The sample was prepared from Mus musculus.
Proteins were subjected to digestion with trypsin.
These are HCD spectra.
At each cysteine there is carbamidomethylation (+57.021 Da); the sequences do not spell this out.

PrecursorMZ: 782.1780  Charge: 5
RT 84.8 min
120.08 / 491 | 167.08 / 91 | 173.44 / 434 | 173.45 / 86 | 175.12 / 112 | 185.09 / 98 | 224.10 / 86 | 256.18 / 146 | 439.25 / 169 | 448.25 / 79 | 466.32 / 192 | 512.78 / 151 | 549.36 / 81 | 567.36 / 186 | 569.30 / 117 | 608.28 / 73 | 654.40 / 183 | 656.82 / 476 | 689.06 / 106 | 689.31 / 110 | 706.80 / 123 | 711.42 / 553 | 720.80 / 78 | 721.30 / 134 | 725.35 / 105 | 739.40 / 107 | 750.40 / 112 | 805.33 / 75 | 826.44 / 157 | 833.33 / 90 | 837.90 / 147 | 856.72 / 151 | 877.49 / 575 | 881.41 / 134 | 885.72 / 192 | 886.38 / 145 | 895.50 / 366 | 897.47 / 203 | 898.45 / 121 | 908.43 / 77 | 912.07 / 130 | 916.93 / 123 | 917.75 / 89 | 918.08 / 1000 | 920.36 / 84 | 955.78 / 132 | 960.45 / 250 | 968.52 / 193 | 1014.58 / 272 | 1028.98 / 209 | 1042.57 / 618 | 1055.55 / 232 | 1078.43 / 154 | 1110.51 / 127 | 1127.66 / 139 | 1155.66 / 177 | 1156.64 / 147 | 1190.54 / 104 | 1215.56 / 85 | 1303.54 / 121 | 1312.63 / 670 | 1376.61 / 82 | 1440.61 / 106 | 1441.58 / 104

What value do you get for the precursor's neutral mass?
Multiplying (m/z − 1.00728) by 5 gives a neutral mass of 3905.854 Da.

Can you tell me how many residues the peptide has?
The peptide has 36 residues.

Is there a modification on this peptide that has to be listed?
No, none to report.

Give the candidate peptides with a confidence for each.
- RVPLTSGPSFLPSSTCYHSASPQHPCSAASGLWAHR | 99%

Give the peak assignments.
175.12 (y(1)), 569.30 (y(4)), 739.40 (y(6)), 826.44 (y(7)), 897.47 (y(8)), 968.52 (y(9)), 1055.55 (y(10)), 1215.56 (y(11)), 608.28 (y(11)^2), 1312.63 (y(12)), 656.82 (y(12)^2), 725.35 (y(13)^2), 837.90 (y(15)^2), 881.41 (y(16)^2), 916.93 (y(17)^2), 960.45 (y(18)^2), 1028.98 (y(19)^2), 1110.51 (y(20)^2), 1190.54 (y(21)^2), 856.72 (y(23)^3), 885.72 (y(24)^3), 1376.61 (y(25)^2), 918.08 (y(25)^3), 955.78 (y(26)^3), 256.18 (b(2)), 466.32 (b(4)), 567.36 (b(5)), 654.40 (b(6)), 711.42 (b(7)), 895.50 (b(9)), 448.25 (b(9)^2), 1042.57 (b(10)), 1155.66 (b(11)), 908.43 (y(17)-17^2), 120.08 (b(2)-17^2), 549.36 (b(5)-18), 877.49 (b(9)-18), 439.25 (b(9)-18^2), 512.78 (b(10)-18^2), 1014.58 (a(10)), 1127.66 (a(11)), 167.08 (internal PS-18), 185.09 (internal PS)

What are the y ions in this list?
y1, y4, y6, y7, y8, y9, y10, y11, y12, y13, y15, y16, y17, y18, y19, y20, y21, y23, y24, y25 and y26.

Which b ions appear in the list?
b2, b4, b5, b6, b7, b9, b10 and b11.